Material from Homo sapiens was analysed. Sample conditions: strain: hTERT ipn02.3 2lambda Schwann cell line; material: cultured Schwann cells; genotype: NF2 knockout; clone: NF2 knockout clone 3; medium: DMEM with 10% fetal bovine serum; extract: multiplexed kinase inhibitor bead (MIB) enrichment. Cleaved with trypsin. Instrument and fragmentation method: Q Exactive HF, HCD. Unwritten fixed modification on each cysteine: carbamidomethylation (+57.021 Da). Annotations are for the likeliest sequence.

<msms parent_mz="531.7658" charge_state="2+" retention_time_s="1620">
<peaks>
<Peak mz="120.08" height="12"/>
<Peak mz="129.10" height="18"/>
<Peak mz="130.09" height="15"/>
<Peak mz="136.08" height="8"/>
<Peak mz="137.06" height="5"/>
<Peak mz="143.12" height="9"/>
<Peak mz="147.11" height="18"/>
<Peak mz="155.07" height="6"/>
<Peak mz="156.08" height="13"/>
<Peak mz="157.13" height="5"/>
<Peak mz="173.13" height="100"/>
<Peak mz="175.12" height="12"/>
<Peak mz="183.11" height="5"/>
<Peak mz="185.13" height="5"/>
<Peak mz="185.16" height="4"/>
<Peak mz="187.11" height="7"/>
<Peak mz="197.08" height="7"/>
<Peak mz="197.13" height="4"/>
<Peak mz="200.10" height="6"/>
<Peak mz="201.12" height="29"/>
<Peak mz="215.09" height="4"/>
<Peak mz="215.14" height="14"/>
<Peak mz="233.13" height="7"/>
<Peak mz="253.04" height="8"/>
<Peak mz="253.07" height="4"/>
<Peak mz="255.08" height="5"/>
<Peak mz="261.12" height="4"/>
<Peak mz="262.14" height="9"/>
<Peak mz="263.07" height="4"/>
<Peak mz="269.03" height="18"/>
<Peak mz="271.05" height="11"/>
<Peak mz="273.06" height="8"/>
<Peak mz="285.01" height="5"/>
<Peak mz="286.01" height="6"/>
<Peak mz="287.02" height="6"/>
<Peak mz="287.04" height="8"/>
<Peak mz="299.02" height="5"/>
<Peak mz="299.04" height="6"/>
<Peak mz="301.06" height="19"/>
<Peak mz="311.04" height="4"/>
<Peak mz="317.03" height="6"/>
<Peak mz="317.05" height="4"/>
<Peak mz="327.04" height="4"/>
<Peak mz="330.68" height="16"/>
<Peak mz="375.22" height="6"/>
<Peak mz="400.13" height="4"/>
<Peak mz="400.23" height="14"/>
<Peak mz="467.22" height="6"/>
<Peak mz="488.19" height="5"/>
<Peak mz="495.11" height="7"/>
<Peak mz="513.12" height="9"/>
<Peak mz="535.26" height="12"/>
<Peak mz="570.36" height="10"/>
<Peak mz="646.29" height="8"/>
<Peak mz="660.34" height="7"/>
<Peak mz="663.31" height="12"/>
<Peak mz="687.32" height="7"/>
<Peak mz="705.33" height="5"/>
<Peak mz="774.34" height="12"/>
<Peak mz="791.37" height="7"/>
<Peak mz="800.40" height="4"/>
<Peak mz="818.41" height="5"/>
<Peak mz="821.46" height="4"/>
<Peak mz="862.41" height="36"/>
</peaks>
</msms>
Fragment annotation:
| m/z | ion |
|---|---|
| 147.11 | y1 |
| 262.14 | y2 |
| 375.22 | y3 |
| 535.26 | y4 |
| 663.31 | y5 |
| 791.37 | y6 |
| 862.41 | y7 |
| 201.12 | b2 |
| 129.10 | y1-18 |
| 130.09 | y1-17 |
| 646.29 | y5-17 |
| 774.34 | y6-17 |
| 183.11 | b2-18 |
| 173.13 | a2 |
| 157.13 | int. LA-28 |
| 185.13 | int. LA |
| 200.10 | int. AQ |
| 488.19 | int. AQQC |
ID: SLAQQCIDK - secure
Monoisotopic mass: 1061.5175 Da
Mass error: -0.5 ppm
Bond coverage: 7 of 8
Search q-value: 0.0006
Protein's organism: Homo sapiens
Neutral mass: 1061.517 Da
Peptide ends: one end was not made by the enzyme
Residues the ladder does not order: S1-L2